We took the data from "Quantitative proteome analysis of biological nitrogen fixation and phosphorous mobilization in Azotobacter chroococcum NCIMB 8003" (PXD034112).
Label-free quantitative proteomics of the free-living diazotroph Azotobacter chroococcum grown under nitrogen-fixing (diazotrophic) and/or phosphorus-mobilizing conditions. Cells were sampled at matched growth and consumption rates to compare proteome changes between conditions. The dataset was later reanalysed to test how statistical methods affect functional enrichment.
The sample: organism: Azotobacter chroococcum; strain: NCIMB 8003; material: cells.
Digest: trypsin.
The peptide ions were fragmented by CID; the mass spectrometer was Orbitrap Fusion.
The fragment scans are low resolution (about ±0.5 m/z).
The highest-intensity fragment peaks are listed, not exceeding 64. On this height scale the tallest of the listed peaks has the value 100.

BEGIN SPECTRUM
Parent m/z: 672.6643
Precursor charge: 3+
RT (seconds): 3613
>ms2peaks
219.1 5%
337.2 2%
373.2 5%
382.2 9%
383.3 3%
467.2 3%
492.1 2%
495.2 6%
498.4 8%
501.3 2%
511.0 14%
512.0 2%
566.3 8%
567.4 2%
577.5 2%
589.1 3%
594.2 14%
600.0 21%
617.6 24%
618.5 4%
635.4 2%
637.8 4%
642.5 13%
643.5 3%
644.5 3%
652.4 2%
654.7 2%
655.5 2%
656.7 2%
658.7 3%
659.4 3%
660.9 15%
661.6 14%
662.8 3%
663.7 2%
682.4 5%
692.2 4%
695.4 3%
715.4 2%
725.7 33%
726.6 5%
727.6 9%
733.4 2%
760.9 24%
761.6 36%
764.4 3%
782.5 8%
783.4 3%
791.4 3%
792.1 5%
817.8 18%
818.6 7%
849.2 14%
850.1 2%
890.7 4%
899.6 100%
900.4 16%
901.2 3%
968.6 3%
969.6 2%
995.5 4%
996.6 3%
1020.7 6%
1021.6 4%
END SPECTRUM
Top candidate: SMTDQAVWDHYPIVPEK (firm)
Mods: none
Formula: C91H134N22O28S
Calculated mass: 2014.9459 Da
Share of listed intensity explained: 35%
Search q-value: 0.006
Precursor neutral mass: 2014.971 Da
Order not shown by the fragments: S1-M2, A6-V7, W8-Y11, P12-V14, P15-K17
Assignments: 219.1 -> b2 | 373.2 -> y3 | 594.2 -> y15-H2O³⁺ | 600.0 -> y15³⁺ | 642.5 -> y10²⁺ | 682.4 -> y6 | 727.6 -> y12²⁺ | 733.4 -> b7 | 791.4 -> y13²⁺ | 849.2 -> y14²⁺ | 899.6 -> y15²⁺